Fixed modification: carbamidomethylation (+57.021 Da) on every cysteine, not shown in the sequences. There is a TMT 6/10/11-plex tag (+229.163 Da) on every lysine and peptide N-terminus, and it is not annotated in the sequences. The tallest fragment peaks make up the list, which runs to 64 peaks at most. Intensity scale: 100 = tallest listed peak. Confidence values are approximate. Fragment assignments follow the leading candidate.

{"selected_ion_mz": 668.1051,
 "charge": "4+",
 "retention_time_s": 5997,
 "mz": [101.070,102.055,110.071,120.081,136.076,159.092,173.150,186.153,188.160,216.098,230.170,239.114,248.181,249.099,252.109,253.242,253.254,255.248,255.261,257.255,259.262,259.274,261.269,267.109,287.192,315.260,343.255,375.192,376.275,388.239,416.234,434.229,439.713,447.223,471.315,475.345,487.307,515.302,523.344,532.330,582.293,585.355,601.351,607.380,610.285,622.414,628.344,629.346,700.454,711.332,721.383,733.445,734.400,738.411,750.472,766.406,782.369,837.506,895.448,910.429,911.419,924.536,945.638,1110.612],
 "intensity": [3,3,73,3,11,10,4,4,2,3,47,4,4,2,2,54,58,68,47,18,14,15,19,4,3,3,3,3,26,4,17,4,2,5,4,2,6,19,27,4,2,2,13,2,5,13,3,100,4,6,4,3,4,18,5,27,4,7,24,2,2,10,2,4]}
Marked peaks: 376.275 -> y1 +K; 734.400 -> y4 +PTC; 287.192 -> b1 +G; 447.223 -> b2 +C; 610.285 -> b3 +Y; 711.332 -> b4 +T; 782.369 -> b5 +A; 910.429 -> b6 +Q; 582.293 -> a3; 101.070 -> imm. Q; 102.055 -> imm. E; 110.071 -> imm. H; 136.076 -> imm. Y; 230.170 -> whole tag
Candidates, best first:
1. GCYTAQYEHTILLRPTCK, probability 0.90
Mods: only the fixed ones
Intensity explained: 22%
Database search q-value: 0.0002
Protein: Methionyl aminopeptidase (MGAL_10B056620, A0A8B6CUP1)
Residues: 95-112
Organism: Mytilus galloprovincialis
Precursor neutral mass: 2668.391 Da
Residues whose order the peaks leave open: Y7-R14, P15-C17

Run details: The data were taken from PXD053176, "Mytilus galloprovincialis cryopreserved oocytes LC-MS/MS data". Source organism: Mytilus galloprovincialis. Sample conditions: material: oocytes; multiplexed conditions: seawater control, DMSO 1.5 M, ethylene glycol 1.5 M, each cryoprotectant with flash freezing or monitored slow freezing; fraction: 6. Enzyme: trypsin. The peptides were measured on LTQ Orbitrap Elite.